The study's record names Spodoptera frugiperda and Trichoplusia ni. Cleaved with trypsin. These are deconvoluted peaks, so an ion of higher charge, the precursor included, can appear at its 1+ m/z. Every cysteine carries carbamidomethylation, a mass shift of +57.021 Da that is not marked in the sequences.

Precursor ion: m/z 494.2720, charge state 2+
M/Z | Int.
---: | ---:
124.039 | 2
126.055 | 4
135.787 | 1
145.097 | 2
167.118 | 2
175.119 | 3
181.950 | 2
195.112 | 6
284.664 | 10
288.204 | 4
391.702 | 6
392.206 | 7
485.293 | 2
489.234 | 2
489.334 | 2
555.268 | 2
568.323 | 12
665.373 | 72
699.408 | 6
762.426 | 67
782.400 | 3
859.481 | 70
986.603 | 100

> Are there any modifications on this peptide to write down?
Nope.

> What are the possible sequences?
GAPPPPAAPGR
Match confidence: 99%
Next best: none found

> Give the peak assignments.
167.12 internal PP-CO
175.12 y1
195.11 internal PP
284.66 y6++
568.32 y6
665.37 y7
762.43 y8
859.48 y9